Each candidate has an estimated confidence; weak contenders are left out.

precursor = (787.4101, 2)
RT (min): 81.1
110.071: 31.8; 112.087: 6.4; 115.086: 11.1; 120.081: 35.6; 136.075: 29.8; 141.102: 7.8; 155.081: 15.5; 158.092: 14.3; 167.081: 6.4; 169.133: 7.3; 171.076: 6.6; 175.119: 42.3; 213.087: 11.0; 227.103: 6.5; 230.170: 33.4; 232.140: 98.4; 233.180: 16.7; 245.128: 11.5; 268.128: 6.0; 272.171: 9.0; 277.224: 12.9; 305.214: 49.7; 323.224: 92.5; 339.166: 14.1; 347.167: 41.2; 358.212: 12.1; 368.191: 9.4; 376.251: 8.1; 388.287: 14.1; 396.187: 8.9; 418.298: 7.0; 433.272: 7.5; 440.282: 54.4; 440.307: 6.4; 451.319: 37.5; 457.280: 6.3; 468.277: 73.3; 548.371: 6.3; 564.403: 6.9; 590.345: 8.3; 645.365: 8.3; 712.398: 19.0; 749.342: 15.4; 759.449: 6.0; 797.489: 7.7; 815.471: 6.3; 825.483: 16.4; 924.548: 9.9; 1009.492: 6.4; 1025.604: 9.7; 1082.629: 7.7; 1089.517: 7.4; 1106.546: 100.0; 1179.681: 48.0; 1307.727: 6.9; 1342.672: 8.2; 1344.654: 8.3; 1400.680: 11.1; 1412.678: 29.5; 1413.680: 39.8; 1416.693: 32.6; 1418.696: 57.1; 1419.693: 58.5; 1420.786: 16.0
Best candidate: (+304.21)-YPFIVTSDDGR [99%]
Formula: C65[13C]7H109N15[15N]2O22 | Theoretical neutral mass: 1572.8109 Da | Bonds covered: 9 of 10 | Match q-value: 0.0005 | Species: Homo sapiens | Precursor neutral mass: 1572.806 Da | Order taken from the database: S7-D8
Assignments: 175.12 [y1], 232.14 [y2], 347.17 [y3], 749.34 [y7], 1009.49 [y9], 1106.55 [y10], 468.28 [b1], 712.40 [b3], 825.48 [b4], 924.55 [b5], 1025.60 [b6], 1342.67 [b9], 158.09 [y1-NH3], 1089.52 [y10-NH3], 440.28 [a1], 797.49 [a4], 245.13 [int PF], 358.21 [int PFI], 457.28 [int PFIV], 112.09 [immonium R-NH3], 120.08 [immonium F], 136.08 [immonium Y], 305.21 [intact tag]

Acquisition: organism=Homo sapiens. Digest: trypsin. The measurements used Orbitrap Exploris 480 as the mass spectrometer and HCD for fragmentation.